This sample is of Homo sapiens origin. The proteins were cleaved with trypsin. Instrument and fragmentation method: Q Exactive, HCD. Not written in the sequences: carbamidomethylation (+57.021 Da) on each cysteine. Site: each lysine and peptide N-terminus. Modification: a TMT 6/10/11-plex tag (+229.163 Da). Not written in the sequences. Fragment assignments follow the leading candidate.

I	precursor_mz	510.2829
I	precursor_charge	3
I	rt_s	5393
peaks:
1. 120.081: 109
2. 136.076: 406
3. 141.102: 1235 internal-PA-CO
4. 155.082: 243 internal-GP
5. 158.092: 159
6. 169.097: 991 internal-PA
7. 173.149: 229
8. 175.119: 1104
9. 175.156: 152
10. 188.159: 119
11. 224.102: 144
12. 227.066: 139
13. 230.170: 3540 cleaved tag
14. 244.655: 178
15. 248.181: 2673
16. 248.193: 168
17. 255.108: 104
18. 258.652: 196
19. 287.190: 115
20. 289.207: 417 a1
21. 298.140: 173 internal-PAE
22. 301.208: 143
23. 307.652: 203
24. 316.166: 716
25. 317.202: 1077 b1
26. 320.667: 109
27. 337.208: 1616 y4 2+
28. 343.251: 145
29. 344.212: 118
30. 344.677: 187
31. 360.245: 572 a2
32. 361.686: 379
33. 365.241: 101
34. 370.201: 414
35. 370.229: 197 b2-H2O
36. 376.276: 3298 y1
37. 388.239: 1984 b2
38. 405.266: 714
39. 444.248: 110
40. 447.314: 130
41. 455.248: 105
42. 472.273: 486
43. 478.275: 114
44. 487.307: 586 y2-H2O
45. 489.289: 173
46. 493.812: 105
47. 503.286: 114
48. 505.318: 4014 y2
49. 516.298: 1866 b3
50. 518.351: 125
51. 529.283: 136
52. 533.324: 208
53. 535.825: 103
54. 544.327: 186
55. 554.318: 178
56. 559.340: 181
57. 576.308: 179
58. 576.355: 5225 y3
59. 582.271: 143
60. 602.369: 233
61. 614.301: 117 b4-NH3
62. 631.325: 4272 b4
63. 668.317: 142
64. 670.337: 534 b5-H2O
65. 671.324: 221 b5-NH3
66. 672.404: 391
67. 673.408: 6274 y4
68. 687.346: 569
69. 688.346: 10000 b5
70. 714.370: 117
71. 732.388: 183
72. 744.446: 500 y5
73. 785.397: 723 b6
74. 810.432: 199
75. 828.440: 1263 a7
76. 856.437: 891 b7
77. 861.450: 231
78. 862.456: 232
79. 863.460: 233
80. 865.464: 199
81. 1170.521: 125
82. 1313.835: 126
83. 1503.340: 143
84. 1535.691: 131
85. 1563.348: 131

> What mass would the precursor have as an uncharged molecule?
It is 1527.827 Da, since (m/z − 1.00728) × 3 gives that value.

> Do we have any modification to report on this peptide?
No, none.

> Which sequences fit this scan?
- SAQDGPAPAEK: secure, 99%